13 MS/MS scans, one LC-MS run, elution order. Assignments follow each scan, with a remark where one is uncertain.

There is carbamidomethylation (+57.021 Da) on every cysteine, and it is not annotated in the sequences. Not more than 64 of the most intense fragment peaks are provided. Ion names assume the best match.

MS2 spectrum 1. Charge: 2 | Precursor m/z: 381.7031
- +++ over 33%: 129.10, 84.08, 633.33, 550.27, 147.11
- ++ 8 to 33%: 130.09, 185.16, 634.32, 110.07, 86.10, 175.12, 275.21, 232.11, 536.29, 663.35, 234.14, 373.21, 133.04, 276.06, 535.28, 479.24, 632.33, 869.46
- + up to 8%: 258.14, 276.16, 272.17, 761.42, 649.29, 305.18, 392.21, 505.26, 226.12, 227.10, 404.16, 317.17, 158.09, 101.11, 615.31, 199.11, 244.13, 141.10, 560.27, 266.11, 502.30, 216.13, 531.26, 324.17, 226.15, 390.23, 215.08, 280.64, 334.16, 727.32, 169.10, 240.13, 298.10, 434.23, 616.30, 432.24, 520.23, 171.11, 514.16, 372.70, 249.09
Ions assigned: 147.11 is y1 +K; 276.16 is y2 +E; 432.24 is y4 +GV; 216.13 is b2 +KS; 244.13 is b5^2 +DGV; 129.10 is y1-H2O; 130.09 is y1-NH3; 258.14 is y2-H2O; 199.11 is b2-NH3; 101.11 is a1; 372.70 is precursor-H2O^2; 84.08 is imm K-NH3
Candidate: KSDGVEK (uncertain)

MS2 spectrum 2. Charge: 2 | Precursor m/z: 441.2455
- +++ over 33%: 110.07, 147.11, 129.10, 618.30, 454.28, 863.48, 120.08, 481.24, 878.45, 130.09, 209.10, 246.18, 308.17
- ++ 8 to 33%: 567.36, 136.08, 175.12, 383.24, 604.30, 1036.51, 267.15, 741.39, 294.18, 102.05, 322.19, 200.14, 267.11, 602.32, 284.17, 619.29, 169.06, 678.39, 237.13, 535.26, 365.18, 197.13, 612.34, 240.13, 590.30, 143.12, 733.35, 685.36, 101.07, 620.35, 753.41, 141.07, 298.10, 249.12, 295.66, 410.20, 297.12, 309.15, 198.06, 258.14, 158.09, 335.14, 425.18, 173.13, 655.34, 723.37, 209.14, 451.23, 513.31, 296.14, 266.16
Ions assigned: -
Candidate: unidentified

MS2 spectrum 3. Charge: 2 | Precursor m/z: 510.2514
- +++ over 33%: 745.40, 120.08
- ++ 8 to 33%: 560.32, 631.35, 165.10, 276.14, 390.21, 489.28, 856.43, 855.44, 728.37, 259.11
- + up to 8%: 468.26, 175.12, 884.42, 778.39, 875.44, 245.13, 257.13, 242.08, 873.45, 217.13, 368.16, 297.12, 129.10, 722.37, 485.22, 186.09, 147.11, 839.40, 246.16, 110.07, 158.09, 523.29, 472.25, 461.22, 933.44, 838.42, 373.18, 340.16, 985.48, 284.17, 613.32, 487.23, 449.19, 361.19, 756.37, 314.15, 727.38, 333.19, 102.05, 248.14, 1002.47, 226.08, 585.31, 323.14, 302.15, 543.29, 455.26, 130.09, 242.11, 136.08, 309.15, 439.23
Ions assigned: 147.11 is y1 +K; 284.17 is y2 +H; 468.26 is y4 +PS; 778.39 is y6 +FY; 875.44 is y7 +P; 242.11 is b3 +SGP; 129.10 is y1-H2O; 130.09 is y1-NH3; 110.07 is imm H; 120.08 is imm F; 136.08 is imm Y
Candidate: SGPFYPSHK (favoured)

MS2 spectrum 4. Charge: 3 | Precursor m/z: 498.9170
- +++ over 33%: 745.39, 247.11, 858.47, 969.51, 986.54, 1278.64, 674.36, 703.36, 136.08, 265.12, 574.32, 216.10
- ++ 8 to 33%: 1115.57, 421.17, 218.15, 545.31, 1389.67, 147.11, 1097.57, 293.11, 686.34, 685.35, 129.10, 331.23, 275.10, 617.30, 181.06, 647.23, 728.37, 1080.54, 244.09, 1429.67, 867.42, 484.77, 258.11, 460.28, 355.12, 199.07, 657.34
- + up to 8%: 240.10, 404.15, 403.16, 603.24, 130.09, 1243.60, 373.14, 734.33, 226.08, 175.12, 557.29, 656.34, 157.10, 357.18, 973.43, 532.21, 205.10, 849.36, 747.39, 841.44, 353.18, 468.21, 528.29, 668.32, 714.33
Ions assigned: -
Candidate: unknown
Part of the spectrum fits: SQYEQLAEQNRK, 3+, precursor 498.58. Ions: 147.11 is y1; 216.10 is b2; 545.31 is y4; 674.36 is y5; 745.39 is y6; 858.47 is y7; 986.54 is y8; 1115.57 is y9; 1278.64 is y10

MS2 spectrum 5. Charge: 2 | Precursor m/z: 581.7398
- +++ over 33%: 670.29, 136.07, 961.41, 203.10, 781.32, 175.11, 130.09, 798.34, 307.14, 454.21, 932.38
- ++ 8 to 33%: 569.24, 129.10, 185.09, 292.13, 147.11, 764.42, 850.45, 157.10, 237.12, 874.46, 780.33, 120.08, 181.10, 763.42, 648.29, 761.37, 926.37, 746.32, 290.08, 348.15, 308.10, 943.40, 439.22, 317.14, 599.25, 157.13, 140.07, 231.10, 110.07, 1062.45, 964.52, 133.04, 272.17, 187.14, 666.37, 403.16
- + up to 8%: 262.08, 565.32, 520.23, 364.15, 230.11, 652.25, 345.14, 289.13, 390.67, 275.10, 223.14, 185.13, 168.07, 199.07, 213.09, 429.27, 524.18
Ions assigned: 147.11 is y1 +K; 439.22 is y3 +YE; 599.25 is y4 +C; 746.32 is y5 +F; 932.38 is y7 +GE; 231.10 is b2 +TE; 129.10 is y1-H2O; 130.09 is y1-NH3; 213.09 is b2-H2O; 203.10 is a2; 120.08 is imm F; 133.04 is imm C(cam); 136.07 is imm Y
Candidate: TEGEFCYEK (probable)
Likely also present: TTYQTDFCK, 2+, precursor 582.26. Ions: 307.14 is y2; 454.21 is y3; 569.24 is y4; 670.29 is y5; 798.34 is y6; 961.41 is y7; 1062.45 is y8

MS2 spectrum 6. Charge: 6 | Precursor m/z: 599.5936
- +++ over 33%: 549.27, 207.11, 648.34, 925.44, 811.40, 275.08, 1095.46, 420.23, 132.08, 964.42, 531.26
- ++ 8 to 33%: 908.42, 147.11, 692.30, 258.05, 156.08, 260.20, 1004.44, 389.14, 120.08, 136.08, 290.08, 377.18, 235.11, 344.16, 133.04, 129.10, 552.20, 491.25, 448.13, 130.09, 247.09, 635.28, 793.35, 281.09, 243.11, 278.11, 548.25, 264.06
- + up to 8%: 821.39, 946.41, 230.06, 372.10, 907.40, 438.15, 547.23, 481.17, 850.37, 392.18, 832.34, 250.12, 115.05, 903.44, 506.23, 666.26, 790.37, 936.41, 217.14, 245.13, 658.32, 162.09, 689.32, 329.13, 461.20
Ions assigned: -
Candidate: no confident match
Part of the spectrum fits: NCNYVECIK, 2+, precursor 600.26. Ions: 147.11 is y1; 260.20 is y2; 275.08 is b2; 420.23 is y3; 549.27 is y4; 648.34 is y5; 811.40 is y6; 925.44 is y7

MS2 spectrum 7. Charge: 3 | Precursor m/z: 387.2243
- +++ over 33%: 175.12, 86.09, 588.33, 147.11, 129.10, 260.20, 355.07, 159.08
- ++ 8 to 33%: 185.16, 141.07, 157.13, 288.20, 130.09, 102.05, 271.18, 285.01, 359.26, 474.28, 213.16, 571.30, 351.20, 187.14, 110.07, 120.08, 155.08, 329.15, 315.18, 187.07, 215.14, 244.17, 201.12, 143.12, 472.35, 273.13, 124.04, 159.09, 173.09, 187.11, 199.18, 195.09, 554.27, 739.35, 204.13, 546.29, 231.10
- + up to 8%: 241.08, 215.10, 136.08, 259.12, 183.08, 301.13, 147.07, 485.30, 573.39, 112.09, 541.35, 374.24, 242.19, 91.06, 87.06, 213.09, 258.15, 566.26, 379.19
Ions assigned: -
Candidate: unknown

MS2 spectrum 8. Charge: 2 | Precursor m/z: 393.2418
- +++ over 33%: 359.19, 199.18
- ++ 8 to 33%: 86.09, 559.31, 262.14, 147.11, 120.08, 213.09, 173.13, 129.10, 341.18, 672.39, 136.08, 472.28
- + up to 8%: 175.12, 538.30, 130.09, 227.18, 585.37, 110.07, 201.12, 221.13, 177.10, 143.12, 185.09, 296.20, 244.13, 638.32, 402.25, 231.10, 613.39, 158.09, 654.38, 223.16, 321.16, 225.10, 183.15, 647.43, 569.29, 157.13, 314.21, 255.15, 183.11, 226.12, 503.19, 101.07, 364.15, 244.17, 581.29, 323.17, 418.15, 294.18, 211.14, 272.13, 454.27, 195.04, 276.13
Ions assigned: 147.11 is y1 +K; 262.14 is y2 +D; 359.19 is y3 +P; 472.28 is y4 +L; 559.31 is y5 +S; 672.39 is y6 +L; 227.18 is b2 +LL; 314.21 is b3 +S; 129.10 is y1-H2O; 130.09 is y1-NH3; 244.13 is y2-H2O; 341.18 is y3-H2O; 454.27 is y4-H2O; 654.38 is y6-H2O; 296.20 is b3-H2O; 199.18 is a2; 173.13 is internal LS-CO; 183.11 is internal LS-H2O; 183.15 is internal LP-CO; 185.09 is internal PD-CO; 201.12 is internal LS; 211.14 is internal LP; 213.09 is internal PD
Candidate: LLSLPDK (probable)

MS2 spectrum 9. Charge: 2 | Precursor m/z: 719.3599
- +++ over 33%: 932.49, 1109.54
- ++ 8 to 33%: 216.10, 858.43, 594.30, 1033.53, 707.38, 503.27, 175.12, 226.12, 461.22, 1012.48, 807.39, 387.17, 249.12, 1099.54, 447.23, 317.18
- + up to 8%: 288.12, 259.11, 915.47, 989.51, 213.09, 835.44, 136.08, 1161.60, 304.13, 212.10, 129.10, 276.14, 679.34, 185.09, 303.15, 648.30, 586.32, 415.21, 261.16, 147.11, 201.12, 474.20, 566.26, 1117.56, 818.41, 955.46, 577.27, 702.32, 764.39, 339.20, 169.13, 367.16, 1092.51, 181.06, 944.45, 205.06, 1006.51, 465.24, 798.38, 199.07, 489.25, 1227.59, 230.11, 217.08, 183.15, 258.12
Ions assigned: 175.12 is y1 +R; 447.23 is y4 +GTN; 594.30 is y5 +F; 707.38 is y6 +I; 835.44 is y7 +Q; 932.49 is y8 +P; 1033.53 is y9 +T; 1161.60 is y10 +Q; 577.27 is y5-NH3; 818.41 is y7-NH3; 915.47 is y8-NH3; 259.11 is b2-H2O; 387.17 is b3-H2O; 249.12 is a2; 212.10 is internal QT-H2O; 216.10 is internal TN; 226.12 is internal PQ; 230.11 is internal QT; 261.16 is internal IF; 276.14 is internal FQ; 339.20 is internal PQI
Candidate: EFQTPQIFGTNR (secure)

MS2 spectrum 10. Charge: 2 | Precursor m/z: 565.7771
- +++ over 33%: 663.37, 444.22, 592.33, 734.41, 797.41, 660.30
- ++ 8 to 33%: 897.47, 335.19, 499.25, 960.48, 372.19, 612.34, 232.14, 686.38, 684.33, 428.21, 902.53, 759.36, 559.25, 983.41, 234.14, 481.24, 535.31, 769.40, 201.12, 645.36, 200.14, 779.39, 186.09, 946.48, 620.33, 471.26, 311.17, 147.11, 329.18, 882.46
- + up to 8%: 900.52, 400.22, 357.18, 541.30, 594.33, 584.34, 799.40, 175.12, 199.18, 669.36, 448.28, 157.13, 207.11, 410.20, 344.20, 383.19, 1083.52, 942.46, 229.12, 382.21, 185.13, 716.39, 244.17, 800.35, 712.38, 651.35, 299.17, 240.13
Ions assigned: -
Candidate: no confident match

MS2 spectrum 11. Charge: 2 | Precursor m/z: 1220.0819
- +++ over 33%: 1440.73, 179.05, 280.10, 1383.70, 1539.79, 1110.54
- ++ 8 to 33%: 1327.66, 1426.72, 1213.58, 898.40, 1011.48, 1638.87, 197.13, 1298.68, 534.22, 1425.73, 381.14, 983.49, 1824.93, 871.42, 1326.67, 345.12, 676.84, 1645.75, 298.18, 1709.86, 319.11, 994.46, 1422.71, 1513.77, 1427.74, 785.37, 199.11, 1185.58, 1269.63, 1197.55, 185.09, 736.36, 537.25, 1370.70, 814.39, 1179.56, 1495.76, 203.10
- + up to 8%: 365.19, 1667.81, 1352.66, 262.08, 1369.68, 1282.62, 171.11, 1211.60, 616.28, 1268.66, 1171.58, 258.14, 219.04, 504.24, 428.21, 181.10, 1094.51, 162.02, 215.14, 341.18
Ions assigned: -
Candidate: not identified

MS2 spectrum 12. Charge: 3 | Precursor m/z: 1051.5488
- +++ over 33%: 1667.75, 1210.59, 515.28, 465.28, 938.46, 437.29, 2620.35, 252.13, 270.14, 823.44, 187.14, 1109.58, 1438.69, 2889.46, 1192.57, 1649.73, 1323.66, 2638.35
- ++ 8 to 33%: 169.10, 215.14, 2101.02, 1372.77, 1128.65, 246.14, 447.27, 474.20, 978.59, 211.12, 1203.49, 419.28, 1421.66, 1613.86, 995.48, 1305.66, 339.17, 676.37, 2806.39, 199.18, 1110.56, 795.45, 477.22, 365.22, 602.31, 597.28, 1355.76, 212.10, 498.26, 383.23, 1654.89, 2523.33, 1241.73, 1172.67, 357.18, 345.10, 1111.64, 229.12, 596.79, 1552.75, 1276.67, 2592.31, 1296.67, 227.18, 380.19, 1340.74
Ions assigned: -
Candidate: unknown

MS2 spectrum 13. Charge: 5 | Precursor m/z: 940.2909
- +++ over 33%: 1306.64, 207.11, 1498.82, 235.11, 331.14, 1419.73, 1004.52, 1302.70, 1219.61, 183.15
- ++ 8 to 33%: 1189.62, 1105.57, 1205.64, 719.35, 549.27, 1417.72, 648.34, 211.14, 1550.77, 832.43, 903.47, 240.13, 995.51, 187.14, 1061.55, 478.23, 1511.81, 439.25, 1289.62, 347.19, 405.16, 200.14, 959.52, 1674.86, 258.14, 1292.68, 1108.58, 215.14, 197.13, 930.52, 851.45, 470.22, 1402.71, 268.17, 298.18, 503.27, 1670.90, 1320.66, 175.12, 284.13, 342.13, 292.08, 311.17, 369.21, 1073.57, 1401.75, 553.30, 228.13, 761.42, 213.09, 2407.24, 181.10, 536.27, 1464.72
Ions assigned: -
Candidate: no reliable match
Part of the spectrum fits: AVCMLSNTTAISEAWAR, 2+, precursor 940.95. Ions: 175.12 is y1; 331.14 is b3; 503.27 is y4; 719.35 is y6; 832.43 is y7; 903.47 is y8; 1004.52 is y9; 1105.57 is y10; 1219.61 is y11; 1306.64 is y12; 1419.73 is y13; 1550.77 is y14

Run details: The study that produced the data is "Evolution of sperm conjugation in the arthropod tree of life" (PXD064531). Experimental condition: organism: Cuerna striata; material: spermatostyles (pooled from several males); extract: SDS-PAGE gel slice, in-gel tryptic digest; fraction: gel slice 4. Enzyme used for proteolysis: trypsin. Spectra from Orbitrap Fusion Lumos.